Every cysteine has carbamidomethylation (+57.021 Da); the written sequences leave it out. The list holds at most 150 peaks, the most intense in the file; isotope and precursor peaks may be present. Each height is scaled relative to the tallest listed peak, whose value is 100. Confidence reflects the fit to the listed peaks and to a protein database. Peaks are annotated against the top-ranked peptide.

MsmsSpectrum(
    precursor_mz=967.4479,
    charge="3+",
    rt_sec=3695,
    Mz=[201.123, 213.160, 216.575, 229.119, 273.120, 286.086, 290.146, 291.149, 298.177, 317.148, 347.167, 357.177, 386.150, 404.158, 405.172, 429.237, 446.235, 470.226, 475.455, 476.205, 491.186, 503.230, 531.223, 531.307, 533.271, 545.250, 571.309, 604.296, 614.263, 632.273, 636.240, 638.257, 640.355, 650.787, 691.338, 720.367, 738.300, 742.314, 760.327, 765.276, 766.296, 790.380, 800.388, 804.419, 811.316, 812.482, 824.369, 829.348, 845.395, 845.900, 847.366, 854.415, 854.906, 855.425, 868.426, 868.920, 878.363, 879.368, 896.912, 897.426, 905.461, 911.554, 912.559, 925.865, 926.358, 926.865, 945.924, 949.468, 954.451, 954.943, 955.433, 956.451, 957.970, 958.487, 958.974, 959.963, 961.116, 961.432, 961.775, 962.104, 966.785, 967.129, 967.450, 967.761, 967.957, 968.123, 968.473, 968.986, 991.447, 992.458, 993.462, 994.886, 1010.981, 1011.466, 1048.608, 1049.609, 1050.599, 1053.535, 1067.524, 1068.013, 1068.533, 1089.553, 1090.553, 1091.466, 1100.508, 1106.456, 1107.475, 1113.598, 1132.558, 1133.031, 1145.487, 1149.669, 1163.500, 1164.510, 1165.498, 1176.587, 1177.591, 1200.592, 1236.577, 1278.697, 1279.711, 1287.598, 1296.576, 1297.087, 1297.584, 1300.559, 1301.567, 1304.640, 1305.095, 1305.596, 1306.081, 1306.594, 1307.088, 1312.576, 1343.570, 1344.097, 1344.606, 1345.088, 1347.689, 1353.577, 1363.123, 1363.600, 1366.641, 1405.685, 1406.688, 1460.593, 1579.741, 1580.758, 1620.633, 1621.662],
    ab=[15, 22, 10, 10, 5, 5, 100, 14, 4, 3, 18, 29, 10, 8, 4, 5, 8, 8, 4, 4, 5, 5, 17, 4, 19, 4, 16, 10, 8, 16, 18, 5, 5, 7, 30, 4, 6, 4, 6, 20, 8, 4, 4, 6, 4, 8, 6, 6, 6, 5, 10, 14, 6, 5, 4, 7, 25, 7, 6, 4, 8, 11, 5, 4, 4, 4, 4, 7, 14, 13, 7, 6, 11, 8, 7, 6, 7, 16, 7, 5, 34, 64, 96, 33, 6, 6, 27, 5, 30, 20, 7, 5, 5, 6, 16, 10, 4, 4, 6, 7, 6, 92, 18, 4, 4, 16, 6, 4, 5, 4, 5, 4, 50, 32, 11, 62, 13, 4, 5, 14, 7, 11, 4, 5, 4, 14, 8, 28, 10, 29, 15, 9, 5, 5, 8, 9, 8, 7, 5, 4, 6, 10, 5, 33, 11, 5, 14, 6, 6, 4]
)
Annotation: 290.146 -> y2+ +DR, 405.172 -> y3+ +D, 476.205 -> y4+ +A, 636.240 -> y5+ +C, 765.276 -> y6+ +E, 878.363 -> y7+ +L, 991.447 -> y8+ +L, 1106.456 -> y9+ +D, 1163.500 -> y10+ +G, 1300.559 -> y11+ +H, 650.787 -> y11++, 1460.593 -> y12+ +C, 1620.633 -> y13+ +C, 1236.577 -> y20++, 213.160 -> b2+ +LV, 429.237 -> b4+ +TD, 955.433 -> b16++, 1068.533 -> b18++ +LL, 1133.031 -> b19++ +E, 1306.081 -> b22++ +CAD, 1363.600 -> b23++ +D, 273.120 -> y2-NH3+, 1145.487 -> y10-H2O+, 961.432 -> p-H2O+++, 967.450 -> p+++, 291.149 -> y2+ iso1, 879.368 -> y7+ iso1, 961.775 -> p-H2O+++ iso1, 962.104 -> p-H2O+++ iso2, 992.458 -> y8+ iso1, 993.462 -> y8+ iso2, 1164.510 -> y10+ iso1, 1301.567 -> y11+ iso1, 1306.594 -> b22++ iso1, 1307.088 -> b22++ iso2
Putative IDs: {"LVTDLTKVH[Oxidation]KECCHGDLLECADDR": 0.65}
Observed mass: 2899.322 Da

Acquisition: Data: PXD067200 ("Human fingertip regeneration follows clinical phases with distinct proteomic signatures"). Taxon: Homo sapiens. Conditions of this sample: material: wound fluid; clinical group: fingertip amputation wound; treatment: silicone finger cap. The peptides come from proteins digested with trypsin. The instrument used was Q Exactive HF.